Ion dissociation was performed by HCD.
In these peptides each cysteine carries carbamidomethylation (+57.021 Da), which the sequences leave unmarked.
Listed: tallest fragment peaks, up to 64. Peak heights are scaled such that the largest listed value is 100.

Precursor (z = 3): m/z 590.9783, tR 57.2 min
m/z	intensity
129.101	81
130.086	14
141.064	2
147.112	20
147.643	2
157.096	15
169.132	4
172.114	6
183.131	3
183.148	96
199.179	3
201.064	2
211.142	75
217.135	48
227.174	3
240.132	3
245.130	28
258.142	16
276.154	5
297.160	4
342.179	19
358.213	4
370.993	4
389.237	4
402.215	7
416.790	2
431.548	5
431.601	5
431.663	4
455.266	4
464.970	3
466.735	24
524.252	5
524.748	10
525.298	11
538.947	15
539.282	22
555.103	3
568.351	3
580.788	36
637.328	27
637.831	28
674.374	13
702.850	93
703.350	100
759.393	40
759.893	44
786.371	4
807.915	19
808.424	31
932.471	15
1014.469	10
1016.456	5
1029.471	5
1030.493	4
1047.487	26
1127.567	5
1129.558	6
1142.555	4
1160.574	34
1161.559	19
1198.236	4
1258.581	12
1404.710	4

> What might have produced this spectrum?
{"GVPLMILDEERELEK": "99%"}

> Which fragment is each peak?
129.101 is a2+ | 130.086 is y1-NH3+ | 147.112 is y1+ | 157.096 is b2+ | 183.148 is int. PL-CO | 199.179 is int. IL-CO | 211.142 is int. PL | 217.135 is int. LM-CO | 227.174 is int. IL | 245.130 is int. LM | 258.142 is y2-H2O+ | 276.154 is y2+ | 358.213 is int. LMI | 389.237 is y3+ | 402.215 is y6++ | 455.266 is int. PLMI | 466.735 is y7++ | 524.252 is y8++ | 538.947 is y13+++ | 539.282 is y13+++ iso1 | 568.351 is int. PLMIL | 580.788 is y9++ | 637.328 is y10++ | 637.831 is y10++ iso1 | 674.374 is y5+ | 702.850 is y11++ | 703.350 is y11++ iso1 | 759.393 is y12++ | 759.893 is y12++ iso1 | 807.915 is y13++ | 932.471 is y7+ | 1029.471 is y8-H2O+ | 1047.487 is y8+ | 1142.555 is y9-H2O+ | 1160.574 is y9+ | 1404.710 is y11+